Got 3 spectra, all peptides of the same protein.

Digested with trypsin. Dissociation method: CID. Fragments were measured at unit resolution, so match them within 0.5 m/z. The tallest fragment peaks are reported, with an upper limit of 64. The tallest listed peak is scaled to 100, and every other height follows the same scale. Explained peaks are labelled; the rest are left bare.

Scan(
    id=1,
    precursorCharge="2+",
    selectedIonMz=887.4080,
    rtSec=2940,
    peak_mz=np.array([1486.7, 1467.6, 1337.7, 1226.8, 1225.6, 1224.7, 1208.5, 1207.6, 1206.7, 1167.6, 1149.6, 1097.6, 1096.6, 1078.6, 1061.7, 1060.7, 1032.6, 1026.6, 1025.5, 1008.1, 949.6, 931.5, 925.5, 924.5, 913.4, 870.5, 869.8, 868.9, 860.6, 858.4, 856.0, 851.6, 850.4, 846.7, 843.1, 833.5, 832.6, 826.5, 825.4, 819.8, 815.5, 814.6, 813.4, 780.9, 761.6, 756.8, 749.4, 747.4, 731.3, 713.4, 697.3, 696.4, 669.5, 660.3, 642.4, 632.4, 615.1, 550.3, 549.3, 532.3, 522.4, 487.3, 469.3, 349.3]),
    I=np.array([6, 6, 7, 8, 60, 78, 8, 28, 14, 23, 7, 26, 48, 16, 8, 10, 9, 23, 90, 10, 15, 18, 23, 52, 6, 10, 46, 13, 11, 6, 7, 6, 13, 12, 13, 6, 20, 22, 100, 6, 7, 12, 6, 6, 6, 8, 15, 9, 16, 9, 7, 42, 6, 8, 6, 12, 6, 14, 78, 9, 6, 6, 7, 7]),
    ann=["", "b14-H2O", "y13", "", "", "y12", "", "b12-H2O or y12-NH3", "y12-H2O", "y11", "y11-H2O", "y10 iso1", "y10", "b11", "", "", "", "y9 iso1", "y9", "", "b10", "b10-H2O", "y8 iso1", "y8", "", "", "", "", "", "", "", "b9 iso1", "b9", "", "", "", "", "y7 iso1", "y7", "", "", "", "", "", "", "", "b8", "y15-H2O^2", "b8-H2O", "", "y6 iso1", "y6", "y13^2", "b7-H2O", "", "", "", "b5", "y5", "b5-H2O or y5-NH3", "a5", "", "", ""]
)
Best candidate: FDSSIGAATVEM[Oxidation]PYGGR
ID confidence: 0.99
Alternatives: nothing close

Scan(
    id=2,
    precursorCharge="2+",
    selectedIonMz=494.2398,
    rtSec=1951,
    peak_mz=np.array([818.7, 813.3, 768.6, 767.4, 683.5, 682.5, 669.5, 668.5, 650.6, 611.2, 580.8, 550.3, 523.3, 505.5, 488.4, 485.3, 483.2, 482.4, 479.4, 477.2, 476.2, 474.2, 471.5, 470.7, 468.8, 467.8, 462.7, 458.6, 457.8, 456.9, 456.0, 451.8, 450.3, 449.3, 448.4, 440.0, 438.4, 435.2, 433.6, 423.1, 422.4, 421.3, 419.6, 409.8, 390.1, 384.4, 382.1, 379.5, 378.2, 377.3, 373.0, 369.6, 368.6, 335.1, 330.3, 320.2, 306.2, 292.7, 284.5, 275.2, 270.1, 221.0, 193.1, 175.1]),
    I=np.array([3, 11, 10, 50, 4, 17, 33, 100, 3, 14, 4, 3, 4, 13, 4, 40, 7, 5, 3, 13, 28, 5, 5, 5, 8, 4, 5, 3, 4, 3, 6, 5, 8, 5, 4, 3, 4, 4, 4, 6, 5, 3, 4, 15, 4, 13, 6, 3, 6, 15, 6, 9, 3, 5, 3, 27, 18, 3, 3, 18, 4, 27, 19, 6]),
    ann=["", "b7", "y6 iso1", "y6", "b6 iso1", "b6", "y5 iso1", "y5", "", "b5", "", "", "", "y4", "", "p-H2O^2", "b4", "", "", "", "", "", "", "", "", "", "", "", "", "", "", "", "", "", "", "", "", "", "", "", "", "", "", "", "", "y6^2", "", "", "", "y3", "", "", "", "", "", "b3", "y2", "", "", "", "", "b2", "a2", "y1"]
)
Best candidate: GYVYQAMR
ID confidence: 0.99
Alternatives: nothing close

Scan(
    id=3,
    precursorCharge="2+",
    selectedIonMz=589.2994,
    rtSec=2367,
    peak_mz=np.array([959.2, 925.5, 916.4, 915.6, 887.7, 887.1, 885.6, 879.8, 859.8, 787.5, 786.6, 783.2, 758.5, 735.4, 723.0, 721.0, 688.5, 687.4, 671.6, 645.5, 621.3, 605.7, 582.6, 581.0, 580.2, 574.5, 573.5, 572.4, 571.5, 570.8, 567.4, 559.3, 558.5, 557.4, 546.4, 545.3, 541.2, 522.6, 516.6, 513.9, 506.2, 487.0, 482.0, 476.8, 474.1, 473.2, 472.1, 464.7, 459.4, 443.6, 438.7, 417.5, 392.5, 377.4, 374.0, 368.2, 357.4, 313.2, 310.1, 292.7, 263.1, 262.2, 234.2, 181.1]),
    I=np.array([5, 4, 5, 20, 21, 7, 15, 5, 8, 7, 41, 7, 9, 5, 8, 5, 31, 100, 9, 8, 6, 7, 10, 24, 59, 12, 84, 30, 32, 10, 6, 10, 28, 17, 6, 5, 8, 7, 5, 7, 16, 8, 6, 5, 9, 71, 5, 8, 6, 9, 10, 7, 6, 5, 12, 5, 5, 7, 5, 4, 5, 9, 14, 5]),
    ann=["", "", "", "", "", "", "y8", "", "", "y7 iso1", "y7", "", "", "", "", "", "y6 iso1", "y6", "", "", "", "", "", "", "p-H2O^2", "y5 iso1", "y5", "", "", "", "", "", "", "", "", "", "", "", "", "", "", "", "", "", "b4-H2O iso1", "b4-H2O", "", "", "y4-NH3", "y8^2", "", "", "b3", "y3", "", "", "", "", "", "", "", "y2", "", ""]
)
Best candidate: EYVVNPVDSR
ID confidence: 0.90
Alternatives: nothing close

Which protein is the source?
Phosphoribosylformylglycinamidine synthase (SAMN02745229_03150, A0A1M6BFQ8, Butyrivibrio fibrisolvens).

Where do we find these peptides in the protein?
EYVVNPVDSR (135-144), GYVYQAMR (361-368), FDSSIGAATVEMPYGGR (675-691).

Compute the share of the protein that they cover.
Covered residues: 35/1266 (3%).